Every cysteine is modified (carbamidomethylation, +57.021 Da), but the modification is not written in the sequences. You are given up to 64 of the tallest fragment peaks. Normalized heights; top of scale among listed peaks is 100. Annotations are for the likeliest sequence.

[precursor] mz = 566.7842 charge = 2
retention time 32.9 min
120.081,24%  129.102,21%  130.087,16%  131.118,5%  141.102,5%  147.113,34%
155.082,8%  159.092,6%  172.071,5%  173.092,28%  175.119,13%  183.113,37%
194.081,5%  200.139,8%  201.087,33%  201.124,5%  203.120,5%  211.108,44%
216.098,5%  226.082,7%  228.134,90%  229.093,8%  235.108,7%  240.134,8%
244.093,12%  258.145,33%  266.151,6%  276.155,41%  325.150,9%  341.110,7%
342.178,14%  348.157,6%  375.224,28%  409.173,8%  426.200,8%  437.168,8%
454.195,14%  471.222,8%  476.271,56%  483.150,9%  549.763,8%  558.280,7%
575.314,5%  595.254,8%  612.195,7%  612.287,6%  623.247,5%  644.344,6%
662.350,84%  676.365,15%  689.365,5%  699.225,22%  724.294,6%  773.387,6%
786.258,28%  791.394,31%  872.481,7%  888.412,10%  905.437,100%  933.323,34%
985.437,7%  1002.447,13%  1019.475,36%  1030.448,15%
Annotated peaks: 147.11 is y1; 276.16 is y2; 375.22 is y3; 476.27 is y4; 662.35 is y5; 791.39 is y6; 905.44 is y7; 1019.48 is y8; 228.13 is b2; 342.18 is b3; 471.22 is b4; 129.10 is y1-H2O; 130.09 is y1-NH3; 258.15 is y2-H2O; 644.34 is y5-H2O; 773.39 is y6-H2O; 888.41 is y7-NH3; 1002.45 is y8-NH3; 211.11 is b2-NH3; 325.15 is b3-NH3; 454.20 is b4-NH3; 200.14 is a2; 183.11 is TV-H2O internal; 201.12 is TV internal; 216.10 is NE-CO internal; 226.08 is NE-H2O internal; 229.09 is NN internal; 244.09 is NE internal; 159.09 is imm. W
Likeliest peptide: LNNEWTVEK
Posterior probability: 99%
Modified residues: none | Theoretical neutral mass: 1131.5560 Da | Precursor mass error: -1.9 ppm | Source protein: Volume-regulated anion channel subunit LRRC8B (LRRC8B, Q6P9F7) | Location: 401-409 | Organism: Homo sapiens | Measured neutral mass: 1131.554 Da | Order not shown by the fragments: none

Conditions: Sample from Homo sapiens. How were the ions fragmented? By HCD.